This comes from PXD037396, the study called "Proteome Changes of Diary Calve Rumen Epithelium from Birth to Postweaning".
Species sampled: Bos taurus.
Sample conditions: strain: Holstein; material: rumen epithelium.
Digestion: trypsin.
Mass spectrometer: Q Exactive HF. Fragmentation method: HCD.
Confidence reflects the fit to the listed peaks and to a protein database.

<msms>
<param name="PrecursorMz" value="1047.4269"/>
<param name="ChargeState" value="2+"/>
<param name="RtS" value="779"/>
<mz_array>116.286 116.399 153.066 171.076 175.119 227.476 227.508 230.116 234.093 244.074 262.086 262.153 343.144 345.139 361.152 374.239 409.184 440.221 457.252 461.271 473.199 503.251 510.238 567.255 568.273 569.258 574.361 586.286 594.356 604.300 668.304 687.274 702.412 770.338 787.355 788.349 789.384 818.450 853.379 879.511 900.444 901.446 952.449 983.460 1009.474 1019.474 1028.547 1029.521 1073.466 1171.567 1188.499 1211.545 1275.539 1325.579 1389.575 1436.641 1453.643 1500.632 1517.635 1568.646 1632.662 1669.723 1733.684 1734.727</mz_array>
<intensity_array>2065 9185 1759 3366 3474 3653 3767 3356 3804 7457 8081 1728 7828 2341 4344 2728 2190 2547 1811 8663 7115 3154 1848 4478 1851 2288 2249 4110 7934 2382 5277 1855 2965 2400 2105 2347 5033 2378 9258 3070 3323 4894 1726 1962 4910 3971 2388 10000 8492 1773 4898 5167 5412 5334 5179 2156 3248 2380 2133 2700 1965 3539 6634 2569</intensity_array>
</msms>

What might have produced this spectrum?
C[Carbamidomethyl]TVTDQNSDGYGQTGTM[Oxidation]SR
ID confidence: near certain, 99%

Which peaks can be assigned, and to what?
[(175.119, "y1"), (234.093, "a2"), (244.074, "b2-H2O"), (262.086, "b2"), (262.153, "y2"), (343.144, "b3-H2O"), (345.139, "int TDQ"), (361.152, "b3"), (409.184, "y3"), (510.238, "y4"), (567.255, "y5"), (668.304, "y6"), (687.274, "b6-H2O"), (789.384, "y8-CH4SO"), (853.379, "y8"), (952.449, "y9-CH4SO"), (1009.474, "y10-CH4SO"), (1073.466, "y10"), (1188.499, "y11"), (1275.539, "y12"), (1325.579, "y13-CH4SO"), (1389.575, "y13"), (1500.632, "y14-NH3"), (1517.635, "y14"), (1632.662, "y15"), (1733.684, "y16")]